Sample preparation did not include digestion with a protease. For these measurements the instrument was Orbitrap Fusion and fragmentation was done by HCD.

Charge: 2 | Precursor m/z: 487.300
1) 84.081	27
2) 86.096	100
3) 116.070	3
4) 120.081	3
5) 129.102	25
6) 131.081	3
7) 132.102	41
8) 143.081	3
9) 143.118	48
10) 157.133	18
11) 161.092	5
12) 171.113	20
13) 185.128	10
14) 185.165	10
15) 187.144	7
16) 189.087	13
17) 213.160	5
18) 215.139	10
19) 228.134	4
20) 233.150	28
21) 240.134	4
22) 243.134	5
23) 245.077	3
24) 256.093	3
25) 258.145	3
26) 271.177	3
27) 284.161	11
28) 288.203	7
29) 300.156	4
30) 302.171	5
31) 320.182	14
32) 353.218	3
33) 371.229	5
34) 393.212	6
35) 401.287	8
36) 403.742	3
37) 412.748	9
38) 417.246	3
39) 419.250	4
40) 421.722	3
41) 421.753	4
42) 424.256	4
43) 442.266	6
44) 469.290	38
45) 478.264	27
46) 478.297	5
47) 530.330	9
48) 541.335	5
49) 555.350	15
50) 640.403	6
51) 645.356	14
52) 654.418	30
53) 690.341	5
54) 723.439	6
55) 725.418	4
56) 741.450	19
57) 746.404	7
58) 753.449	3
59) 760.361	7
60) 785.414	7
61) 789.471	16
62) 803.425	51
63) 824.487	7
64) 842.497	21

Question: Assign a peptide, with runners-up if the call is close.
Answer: ALKELVSTI, near certain, 99%

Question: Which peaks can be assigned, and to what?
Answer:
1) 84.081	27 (immonium K-NH3)
2) 86.096	100 (immonium L/I)
3) 116.070	3 (?)
4) 120.081	3 (?)
5) 129.102	25 (?)
6) 131.081	3 (?)
7) 132.102	41 (y1)
8) 143.081	3 (?)
9) 143.118	48 (?)
10) 157.133	18 (a2)
11) 161.092	5 (internal ST-CO)
12) 171.113	20 (?)
13) 185.128	10 (b2)
14) 185.165	10 (internal LV-CO)
15) 187.144	7 (?)
16) 189.087	13 (internal ST)
17) 213.160	5 (internal LV)
18) 215.139	10 (y2-H2O)
19) 228.134	4 (?)
20) 233.150	28 (y2)
21) 240.134	4 (internal KE-H2O)
22) 243.134	5 (internal EL)
23) 245.077	3 (?)
24) 256.093	3 (?)
25) 258.145	3 (internal KE)
26) 271.177	3 (?)
27) 284.161	11 (?)
28) 288.203	7 (?)
29) 300.156	4 (?)
30) 302.171	5 (y3-H2O)
31) 320.182	14 (y3)
32) 353.218	3 (?)
33) 371.229	5 (b7++)
34) 393.212	6 (?)
35) 401.287	8 (?)
36) 403.742	3 (?)
37) 412.748	9 (b8-H2O++)
38) 417.246	3 (?)
39) 419.250	4 (y4)
40) 421.722	3 (?)
41) 421.753	4 (b8++)
42) 424.256	4 (b4-H2O)
43) 442.266	6 (b4)
44) 469.290	38 (?)
45) 478.264	27 (?)
46) 478.297	5 (p-H2O++)
47) 530.330	9 (?)
48) 541.335	5 (?)
49) 555.350	15 (b5)
50) 640.403	6 (?)
51) 645.356	14 (?)
52) 654.418	30 (b6)
53) 690.341	5 (?)
54) 723.439	6 (b7-H2O)
55) 725.418	4 (?)
56) 741.450	19 (b7)
57) 746.404	7 (?)
58) 753.449	3 (?)
59) 760.361	7 (?)
60) 785.414	7 (?)
61) 789.471	16 (y7)
62) 803.425	51 (?)
63) 824.487	7 (b8-H2O)
64) 842.497	21 (b8)

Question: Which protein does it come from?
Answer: E3 SUMO-protein ligase KIAA1586 (KIAA1586, Q9HCI6), residues 350 to 358.